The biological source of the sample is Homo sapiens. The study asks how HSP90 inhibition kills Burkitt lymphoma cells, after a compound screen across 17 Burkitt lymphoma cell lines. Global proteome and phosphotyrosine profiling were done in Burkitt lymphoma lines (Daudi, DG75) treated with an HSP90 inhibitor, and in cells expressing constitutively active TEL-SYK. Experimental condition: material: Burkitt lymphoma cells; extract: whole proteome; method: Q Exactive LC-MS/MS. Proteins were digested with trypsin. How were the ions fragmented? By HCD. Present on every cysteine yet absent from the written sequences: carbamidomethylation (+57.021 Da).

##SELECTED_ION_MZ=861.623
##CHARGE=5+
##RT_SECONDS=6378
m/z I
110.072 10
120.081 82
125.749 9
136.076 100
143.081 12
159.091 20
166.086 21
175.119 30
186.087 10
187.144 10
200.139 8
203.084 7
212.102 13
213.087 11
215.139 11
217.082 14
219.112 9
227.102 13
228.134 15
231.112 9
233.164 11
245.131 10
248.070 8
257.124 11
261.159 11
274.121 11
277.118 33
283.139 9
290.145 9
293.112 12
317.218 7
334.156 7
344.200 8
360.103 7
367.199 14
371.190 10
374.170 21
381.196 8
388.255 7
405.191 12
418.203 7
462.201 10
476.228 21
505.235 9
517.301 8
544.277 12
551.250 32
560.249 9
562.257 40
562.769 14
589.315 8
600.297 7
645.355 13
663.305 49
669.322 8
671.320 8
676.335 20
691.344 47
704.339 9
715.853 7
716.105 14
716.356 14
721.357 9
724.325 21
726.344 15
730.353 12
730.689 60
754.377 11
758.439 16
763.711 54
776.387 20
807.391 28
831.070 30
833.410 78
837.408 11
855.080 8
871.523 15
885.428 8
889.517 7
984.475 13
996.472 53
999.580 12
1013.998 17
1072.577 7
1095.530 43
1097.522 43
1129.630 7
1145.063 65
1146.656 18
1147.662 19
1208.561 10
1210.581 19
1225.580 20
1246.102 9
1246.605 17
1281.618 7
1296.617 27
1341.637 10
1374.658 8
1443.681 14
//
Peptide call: RCPHPLTFDVNNPLHLDYVMAAANLFAQTYGLTGSQDR as its M+1 isotope, probability 0.85
Elemental formula: C190H288N54O57S2 | Matched intensity: 65% | Cleavages seen: 25 of 37 | Organism: Homo sapiens | Stretches of unproven order: R1-H4, P5-L6, T7-D9, V10-N11, P13-H15, L16-D17, A23-L25
Ions assigned:
175.119	y1
290.145	y2
418.203	y3
505.235	y4
562.257	y5
663.305	y6
776.387	y7
833.410	y8
996.472	y9
1097.522	y10
1225.580	y11
1296.617	y12
1443.681	y13
551.250	b4
381.196	b6++
562.769	b9++
669.322	b11++
726.344	b12++
600.297	b15+++
1013.998	b17++
676.335	b17+++
1095.530	b18++
730.689	b18+++
1145.063	b19++
763.711	b19+++
1210.581	b20++
807.391	b20+++
1246.102	b21++
831.070	b21+++
1281.618	b22++
1208.561	y11-NH3
143.081	internal-AA
186.087	internal-AN
187.144	internal-LT-CO
200.139	internal-NL-CO
203.084	internal-MA
212.102	internal-NP
215.139	internal-LT
219.112	internal-FA
228.134	internal-NL
233.164	internal-LF-CO
257.124	internal-AAN
261.159	internal-LF
274.121	internal-MAA
110.072	imm(H)
120.081	imm(F)
136.076	imm(Y)
1246.605	b21++ 13C